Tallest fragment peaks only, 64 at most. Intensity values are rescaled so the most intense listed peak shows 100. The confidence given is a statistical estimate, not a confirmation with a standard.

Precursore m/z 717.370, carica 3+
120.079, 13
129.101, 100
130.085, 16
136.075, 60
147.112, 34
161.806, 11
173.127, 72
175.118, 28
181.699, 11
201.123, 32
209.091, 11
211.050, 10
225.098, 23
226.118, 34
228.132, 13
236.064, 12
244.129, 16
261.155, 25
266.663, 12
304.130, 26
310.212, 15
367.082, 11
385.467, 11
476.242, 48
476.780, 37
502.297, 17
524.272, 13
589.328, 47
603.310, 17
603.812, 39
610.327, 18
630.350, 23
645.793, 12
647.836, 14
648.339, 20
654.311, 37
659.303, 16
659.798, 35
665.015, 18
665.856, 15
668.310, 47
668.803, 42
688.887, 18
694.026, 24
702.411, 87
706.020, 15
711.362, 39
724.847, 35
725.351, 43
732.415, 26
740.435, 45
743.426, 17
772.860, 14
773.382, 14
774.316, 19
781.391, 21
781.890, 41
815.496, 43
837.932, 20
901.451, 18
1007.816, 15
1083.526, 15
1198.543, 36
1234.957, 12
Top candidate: ASYNNHSPIVDHLLLSGANK
P(correct): 99%
Calculated mass: 2149.0916 Da
Intensity explained: 63%
Bond coverage: 11 of 19
Measured neutral mass: 2149.088 Da
Assignments: y(1)-H2O+ 129.10; y(1)-NH3+ 130.09; imm(Y) 136.08; y(1)+ 147.11; internal LS-CO 173.13; internal LS 201.12; internal HS 225.10; y(2)-NH3+ 244.13; y(2)+ 261.16; b(3)-H2O+ 304.13; internal PIV 310.21; y(5)+ 476.24; y(9)++ 476.78; y(6)+ 589.33; y(17)+++ 610.33; b(12)-H2O++ 659.30; b(12)-NH3++ 659.80; b(12)++ 668.31; y(13)++ 688.89; y(7)+ 702.41; precursor-H2O+++ 711.36; b(13)++ 724.85; b(13)++ 13C 725.35; y(14)++ 732.42; b(7)+ 774.32; b(14)++ 781.39; y(8)+ 815.50; b(15)++ 837.93; b(17)-NH3++ 901.45; b(10)+ 1083.53; b(11)+ 1198.54

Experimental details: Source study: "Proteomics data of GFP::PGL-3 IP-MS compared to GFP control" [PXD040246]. Taxon: Caenorhabditis elegans. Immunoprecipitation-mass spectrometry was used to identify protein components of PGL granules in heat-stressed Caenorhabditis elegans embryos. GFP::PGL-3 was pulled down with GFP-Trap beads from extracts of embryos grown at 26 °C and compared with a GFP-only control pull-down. Recorded for this sample: material: embryos; treatment: heat stress (26 °C); extract: GFP-Trap immunoprecipitation. The digestion used trypsin. Precursors were fragmented using HCD; instrument: Orbitrap Exploris 480.